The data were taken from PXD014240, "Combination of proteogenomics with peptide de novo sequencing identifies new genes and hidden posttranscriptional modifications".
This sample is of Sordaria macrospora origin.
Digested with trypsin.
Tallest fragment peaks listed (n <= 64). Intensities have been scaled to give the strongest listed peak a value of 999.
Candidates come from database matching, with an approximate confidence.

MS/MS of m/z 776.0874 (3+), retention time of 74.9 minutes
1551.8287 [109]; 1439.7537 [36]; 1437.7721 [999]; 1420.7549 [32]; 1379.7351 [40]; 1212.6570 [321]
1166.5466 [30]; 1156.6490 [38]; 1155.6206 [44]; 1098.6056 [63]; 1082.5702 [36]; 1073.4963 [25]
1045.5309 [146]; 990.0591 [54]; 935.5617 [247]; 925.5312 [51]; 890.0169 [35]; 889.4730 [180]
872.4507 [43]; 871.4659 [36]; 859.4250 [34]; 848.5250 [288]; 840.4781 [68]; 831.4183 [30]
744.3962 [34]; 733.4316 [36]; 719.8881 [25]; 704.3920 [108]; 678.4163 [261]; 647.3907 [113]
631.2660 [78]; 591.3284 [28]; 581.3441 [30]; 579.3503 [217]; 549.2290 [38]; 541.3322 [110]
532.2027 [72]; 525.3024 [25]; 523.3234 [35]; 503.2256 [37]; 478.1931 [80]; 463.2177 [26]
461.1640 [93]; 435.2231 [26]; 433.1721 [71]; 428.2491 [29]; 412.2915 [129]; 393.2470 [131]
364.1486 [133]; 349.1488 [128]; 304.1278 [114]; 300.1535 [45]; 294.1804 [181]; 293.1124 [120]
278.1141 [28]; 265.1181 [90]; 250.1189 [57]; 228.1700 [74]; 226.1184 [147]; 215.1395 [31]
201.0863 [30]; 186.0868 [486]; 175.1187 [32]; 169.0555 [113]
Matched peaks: {"y(2)+ +FK": 294.18, "y(3)+ +V": 393.25, "y(5)+ +SV": 579.35, "y(6)+ +V": 678.42, "y(8)+ +GL": 848.53, "y(9)+ +S": 935.56, "y(10)+ +Y": 1098.61, "y(11)+ +G": 1155.62, "y(12)+ +G": 1212.66, "y(14)+ +PQ": 1437.77, "b(2)+ +AN": 186.09, "b(3)+ +Y": 349.15, "b(4)+ +E": 478.19, "b(5)+ +A": 549.23, "b(8)+ +VKL": 889.47, "y(14)-NH3+": 1420.75, "b(4)-NH3+": 461.16, "b(5)-NH3+": 532.20, "b(6)-NH3+": 631.27, "b(8)-H2O+": 871.47, "b(8)-NH3+": 872.45, "int. EA": 201.09, "int. PQ": 226.12, "int. VK": 228.17, "int. NY-CO": 250.12, "int. YE-CO": 265.12, "int. NY": 278.11, "int. YE": 293.11, "int. EAV": 300.15, "int. YEA": 364.15, "int. AVKL": 412.29, "int. EAVK": 428.25, "int. YEAV": 463.22, "int. PQGGY": 503.23}
Best hit: ANYEAVKLPQGGYSGLVSVVFK (confidence 99%)
Modified residues: none
Theoretical neutral mass: 2325.2369 Da
Bonds covered: 14 of 21
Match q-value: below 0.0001
Protein: cystathionine gamma-synthase (SMACR_08318, A0A8S8ZR56)
Neutral mass: 2325.240 Da
Order not fixed by the main ion series: A1-N2, V6-L8, P9-Q10, G15-L16, S18-V19, F21-K22